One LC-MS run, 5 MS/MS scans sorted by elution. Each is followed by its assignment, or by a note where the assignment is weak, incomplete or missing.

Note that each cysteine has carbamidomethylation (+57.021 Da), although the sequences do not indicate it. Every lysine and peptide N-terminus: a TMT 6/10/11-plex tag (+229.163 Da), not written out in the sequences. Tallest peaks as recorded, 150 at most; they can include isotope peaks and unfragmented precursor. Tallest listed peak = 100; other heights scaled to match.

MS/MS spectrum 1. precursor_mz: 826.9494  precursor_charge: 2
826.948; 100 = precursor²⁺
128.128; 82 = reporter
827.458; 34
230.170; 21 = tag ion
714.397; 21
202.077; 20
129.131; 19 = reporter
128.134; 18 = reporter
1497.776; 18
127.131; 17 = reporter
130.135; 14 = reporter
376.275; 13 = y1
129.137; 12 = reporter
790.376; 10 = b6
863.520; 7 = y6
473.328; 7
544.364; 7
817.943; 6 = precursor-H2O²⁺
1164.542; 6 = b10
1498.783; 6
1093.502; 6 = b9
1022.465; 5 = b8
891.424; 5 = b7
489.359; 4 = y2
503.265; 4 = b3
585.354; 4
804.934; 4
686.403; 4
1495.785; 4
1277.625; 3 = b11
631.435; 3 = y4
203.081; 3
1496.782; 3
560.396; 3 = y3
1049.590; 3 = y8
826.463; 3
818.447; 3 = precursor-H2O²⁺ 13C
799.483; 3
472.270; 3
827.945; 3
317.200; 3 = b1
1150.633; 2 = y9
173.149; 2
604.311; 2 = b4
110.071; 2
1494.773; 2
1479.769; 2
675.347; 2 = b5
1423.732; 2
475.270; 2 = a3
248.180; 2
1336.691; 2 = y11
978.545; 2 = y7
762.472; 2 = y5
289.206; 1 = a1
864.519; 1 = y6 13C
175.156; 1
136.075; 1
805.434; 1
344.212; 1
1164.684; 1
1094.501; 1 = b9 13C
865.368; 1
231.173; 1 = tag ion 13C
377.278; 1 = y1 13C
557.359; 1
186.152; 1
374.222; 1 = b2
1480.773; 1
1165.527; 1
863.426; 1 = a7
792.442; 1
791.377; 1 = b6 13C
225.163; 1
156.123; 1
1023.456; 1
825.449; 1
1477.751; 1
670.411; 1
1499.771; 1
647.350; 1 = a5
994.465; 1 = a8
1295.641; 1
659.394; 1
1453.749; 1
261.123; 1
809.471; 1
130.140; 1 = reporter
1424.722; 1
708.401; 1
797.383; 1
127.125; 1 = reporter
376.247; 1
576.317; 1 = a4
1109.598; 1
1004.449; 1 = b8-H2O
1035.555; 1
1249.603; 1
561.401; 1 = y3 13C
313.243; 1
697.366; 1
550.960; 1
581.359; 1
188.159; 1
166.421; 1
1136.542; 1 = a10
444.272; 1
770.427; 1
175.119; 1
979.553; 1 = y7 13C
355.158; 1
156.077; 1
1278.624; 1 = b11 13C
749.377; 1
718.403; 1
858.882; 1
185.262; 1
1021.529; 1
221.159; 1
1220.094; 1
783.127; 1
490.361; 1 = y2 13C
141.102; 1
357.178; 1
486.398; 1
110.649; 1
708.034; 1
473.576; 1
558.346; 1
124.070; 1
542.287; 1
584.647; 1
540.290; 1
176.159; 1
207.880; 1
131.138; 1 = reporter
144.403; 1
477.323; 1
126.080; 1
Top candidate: SGETADTMAALK [99%]

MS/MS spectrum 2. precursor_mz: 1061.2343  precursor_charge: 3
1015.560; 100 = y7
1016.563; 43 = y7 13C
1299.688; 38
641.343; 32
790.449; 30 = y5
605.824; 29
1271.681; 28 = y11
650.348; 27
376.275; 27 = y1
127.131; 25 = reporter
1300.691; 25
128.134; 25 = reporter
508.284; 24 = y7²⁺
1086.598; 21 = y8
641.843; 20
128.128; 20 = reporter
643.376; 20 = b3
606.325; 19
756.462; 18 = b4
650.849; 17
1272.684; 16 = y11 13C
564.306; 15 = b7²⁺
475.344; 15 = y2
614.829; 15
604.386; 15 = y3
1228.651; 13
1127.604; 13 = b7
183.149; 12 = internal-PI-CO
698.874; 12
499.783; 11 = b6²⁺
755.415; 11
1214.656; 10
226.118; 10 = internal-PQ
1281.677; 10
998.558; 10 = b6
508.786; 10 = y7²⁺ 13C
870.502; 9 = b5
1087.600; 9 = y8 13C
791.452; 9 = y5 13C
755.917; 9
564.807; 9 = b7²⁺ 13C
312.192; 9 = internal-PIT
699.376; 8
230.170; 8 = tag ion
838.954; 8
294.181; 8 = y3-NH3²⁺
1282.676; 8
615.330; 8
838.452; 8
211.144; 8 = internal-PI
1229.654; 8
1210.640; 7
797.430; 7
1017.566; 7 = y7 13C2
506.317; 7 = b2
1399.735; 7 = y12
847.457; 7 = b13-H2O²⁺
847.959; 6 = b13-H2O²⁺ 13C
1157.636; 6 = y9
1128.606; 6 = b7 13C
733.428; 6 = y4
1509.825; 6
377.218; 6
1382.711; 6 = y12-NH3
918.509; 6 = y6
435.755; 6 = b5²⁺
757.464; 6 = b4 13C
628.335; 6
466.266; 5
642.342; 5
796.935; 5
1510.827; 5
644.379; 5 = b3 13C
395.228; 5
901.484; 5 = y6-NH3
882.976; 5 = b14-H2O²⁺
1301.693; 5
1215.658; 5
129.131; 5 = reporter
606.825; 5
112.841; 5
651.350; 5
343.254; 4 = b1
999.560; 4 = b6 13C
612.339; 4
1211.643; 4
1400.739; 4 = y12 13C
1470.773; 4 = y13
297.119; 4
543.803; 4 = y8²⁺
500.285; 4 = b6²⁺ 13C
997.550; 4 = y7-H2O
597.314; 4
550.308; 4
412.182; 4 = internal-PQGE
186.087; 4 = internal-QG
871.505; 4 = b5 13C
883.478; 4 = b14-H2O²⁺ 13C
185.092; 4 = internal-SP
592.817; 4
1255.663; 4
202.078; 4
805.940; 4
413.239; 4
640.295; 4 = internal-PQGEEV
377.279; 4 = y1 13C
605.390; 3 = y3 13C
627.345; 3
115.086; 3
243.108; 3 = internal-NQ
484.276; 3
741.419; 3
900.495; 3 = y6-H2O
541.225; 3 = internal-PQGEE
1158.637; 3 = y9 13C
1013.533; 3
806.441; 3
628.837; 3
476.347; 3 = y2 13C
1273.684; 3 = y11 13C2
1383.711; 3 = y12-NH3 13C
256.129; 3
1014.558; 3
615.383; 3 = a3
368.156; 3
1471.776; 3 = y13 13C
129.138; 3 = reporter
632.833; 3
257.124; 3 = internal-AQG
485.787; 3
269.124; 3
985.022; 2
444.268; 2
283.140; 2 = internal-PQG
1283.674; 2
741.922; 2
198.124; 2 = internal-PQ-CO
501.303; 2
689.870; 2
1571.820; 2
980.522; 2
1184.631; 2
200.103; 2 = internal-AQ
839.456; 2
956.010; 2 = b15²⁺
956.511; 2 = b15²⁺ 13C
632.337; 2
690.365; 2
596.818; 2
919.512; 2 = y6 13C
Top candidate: IYHINQESSPITVAQGGAAPQGEEVK [98%]
Source protein: Cytochrome C (EG352_11855, A0AAD0YVY3)
Protein positions: 264-289

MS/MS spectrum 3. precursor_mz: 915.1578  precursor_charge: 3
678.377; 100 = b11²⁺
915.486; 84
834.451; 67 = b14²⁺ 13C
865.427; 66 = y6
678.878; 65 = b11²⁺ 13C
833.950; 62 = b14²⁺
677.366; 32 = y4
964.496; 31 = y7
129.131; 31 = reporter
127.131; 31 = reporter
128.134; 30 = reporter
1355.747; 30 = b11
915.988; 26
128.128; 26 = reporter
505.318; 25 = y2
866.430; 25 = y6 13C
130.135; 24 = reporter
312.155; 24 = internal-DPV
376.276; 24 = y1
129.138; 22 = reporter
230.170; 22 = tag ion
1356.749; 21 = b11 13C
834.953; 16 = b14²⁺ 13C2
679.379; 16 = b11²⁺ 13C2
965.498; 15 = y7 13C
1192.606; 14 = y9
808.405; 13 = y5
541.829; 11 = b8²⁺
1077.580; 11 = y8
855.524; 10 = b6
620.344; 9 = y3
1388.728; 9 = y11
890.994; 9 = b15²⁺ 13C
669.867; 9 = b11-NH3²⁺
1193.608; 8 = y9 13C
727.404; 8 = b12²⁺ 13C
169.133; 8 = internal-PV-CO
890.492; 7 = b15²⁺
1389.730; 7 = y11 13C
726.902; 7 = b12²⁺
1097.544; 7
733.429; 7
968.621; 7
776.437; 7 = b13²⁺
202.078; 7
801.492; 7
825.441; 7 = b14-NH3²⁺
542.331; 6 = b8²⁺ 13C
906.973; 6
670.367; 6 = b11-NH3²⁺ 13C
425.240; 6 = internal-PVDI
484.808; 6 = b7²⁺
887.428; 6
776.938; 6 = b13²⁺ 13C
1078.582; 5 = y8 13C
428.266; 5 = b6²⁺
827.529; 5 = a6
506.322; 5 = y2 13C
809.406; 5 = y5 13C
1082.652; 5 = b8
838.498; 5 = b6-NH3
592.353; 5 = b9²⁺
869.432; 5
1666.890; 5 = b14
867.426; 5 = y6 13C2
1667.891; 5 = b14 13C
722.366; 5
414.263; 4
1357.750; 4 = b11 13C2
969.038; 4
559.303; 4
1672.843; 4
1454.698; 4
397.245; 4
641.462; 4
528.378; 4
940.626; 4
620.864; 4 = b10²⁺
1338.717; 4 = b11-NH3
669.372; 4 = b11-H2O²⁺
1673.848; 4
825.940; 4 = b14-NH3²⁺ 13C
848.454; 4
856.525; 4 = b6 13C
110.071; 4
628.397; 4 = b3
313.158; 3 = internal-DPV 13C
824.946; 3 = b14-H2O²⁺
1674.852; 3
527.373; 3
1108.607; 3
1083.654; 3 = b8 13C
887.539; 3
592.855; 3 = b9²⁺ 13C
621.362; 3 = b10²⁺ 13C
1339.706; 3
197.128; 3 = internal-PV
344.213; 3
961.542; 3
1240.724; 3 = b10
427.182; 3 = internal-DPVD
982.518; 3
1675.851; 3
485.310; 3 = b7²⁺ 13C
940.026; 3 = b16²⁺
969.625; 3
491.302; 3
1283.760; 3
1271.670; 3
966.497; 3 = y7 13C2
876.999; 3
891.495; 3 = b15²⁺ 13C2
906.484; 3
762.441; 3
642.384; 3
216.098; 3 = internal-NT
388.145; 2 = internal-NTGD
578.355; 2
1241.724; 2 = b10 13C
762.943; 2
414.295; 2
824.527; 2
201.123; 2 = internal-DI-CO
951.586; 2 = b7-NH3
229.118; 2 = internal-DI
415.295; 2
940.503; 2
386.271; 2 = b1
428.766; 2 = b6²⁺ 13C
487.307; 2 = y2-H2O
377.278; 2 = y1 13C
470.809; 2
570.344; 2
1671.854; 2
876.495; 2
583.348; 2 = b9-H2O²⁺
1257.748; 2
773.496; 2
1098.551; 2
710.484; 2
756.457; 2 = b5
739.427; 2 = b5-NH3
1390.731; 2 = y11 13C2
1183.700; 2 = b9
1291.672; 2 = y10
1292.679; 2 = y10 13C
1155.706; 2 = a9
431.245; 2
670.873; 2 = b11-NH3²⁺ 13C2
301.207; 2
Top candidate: RIEAGVINTGDPVDIVGMGDEK [99%]
Source protein: Elongation factor Tu (tuf, A0A1Z3W546)
Protein positions: 239-260

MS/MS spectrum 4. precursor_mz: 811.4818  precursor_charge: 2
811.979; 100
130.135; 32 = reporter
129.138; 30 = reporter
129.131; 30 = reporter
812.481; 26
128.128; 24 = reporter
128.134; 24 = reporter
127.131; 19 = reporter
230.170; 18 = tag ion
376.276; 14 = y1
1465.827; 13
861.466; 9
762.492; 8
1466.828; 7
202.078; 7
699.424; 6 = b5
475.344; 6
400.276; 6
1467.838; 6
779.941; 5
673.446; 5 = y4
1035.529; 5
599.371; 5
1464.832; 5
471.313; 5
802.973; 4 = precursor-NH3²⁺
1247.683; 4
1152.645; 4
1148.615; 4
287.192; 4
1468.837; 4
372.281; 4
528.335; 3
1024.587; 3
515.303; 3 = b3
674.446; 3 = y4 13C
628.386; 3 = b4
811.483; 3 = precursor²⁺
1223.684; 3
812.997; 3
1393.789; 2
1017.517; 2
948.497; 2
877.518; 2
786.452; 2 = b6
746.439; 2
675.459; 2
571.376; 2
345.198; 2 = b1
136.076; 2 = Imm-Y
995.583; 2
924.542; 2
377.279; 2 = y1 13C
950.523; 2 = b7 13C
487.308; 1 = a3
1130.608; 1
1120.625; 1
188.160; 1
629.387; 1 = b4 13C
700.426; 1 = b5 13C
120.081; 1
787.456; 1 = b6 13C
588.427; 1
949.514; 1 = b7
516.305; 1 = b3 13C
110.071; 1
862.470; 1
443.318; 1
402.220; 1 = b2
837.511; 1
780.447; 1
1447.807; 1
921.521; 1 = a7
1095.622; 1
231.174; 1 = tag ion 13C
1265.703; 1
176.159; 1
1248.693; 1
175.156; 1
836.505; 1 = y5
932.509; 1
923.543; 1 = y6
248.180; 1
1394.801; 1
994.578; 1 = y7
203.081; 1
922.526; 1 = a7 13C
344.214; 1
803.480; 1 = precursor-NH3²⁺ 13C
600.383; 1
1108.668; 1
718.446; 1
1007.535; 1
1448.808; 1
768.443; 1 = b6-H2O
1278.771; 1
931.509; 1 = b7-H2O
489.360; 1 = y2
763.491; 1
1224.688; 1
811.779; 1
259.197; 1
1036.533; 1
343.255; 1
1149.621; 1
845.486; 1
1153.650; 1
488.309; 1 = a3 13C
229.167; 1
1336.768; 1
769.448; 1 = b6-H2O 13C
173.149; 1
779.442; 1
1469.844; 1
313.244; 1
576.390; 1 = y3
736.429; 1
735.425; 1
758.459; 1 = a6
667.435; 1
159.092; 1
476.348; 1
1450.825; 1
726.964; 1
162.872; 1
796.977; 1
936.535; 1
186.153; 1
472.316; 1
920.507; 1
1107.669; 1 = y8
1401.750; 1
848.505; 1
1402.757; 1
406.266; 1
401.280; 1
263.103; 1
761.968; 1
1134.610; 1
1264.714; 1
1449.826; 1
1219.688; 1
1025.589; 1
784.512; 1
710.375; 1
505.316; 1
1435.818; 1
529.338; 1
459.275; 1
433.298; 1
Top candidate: N[Deamidated]GLIASYPSLK [50%] / N[Deamidated]GLLASYPSLK [50%]

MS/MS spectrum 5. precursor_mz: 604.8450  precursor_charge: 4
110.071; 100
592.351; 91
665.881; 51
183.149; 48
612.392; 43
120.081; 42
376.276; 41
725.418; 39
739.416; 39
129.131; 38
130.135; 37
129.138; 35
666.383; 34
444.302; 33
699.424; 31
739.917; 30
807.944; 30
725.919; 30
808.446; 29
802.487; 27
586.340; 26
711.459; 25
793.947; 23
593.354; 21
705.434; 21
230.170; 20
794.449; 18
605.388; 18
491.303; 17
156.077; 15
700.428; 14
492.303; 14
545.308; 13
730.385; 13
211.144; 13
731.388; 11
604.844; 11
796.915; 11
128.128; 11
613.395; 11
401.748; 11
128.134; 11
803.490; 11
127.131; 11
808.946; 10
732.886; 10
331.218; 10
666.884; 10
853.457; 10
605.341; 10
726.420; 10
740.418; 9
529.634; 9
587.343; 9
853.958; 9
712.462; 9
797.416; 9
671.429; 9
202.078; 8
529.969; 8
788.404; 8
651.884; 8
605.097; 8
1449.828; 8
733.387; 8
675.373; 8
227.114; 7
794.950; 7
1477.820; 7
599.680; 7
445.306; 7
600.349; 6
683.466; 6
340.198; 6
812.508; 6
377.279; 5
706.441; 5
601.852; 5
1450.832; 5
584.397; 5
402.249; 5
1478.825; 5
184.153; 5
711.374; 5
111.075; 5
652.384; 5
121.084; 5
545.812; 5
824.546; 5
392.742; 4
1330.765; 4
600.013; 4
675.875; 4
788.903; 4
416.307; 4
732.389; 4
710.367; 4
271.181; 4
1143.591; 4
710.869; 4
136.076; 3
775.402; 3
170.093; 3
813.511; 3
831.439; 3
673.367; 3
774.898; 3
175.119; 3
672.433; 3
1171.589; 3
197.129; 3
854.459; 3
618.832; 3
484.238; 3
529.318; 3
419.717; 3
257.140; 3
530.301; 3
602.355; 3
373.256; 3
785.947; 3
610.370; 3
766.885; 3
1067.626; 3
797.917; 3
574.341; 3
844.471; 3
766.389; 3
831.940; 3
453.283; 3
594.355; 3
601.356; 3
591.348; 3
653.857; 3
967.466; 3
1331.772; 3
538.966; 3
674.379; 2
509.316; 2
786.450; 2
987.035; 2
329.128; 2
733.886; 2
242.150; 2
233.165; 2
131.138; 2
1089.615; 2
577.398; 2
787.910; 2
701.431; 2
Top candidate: no reliable match

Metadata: Sample: Chryseobacterium sp. P567. Cells lysed in 8 M urea/1% SDS with sonication, BCA quantified, reduced, alkylated, digested; peptides TMT-labelled, pooled, fractionated by high-pH C18 UPLC; fractions analysed on Orbitrap Exploris 480. Recorded for this sample: strain: WX1; material: cells; time: 24 h; medium: doxycycline degradation medium. Protease used: trypsin. MS/MS on Orbitrap Exploris 480, fragmentation by HCD.